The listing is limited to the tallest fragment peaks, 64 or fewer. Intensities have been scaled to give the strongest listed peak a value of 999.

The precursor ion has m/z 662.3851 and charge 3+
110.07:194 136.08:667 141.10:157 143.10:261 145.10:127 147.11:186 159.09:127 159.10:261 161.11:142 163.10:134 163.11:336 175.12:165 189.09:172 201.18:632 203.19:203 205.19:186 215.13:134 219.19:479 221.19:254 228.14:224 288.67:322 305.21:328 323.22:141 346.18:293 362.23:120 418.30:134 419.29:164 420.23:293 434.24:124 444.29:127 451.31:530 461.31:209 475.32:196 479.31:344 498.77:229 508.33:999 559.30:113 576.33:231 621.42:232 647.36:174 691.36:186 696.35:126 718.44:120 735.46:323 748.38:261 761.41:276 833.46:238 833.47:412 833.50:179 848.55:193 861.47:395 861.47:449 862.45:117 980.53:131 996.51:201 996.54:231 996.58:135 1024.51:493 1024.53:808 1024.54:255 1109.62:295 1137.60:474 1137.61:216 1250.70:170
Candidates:
- [iTRAQ8plex]-RN[Deamidated]DGIYIINLGK[iTRAQ8plex]: strong
Molecular formula: C75[13C]14H149N23[15N]2O25
Precursor mass error: -11.7 ppm
Neutral mass: 1984.133 Da
Order taken from the database: none
Peak annotations:
immonium Y 136.08
b2²⁺ 288.67
tag ion 305.21
b3²⁺ 346.18
y1 451.31
b1 461.31
y2 508.33
b2-NH3 559.30
b2 576.33
y3 621.42
b3 691.36
y4-NH3 718.44
y4 735.46
b4 748.38
a5 833.47
y5 848.55
b5 861.47
a6 996.54
b6 1024.54
a7 1109.62
b7 1137.61
b8 1250.70

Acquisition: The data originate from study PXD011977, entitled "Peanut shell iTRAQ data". This one is from Arachis hypogaea. The sample: run type: fraction series; material: shell; extract: high-pH reversed-phase peptide fraction; itraq channels: mixed treatment conditions. enzyme=trypsin. The instrument used was TripleTOF 5600.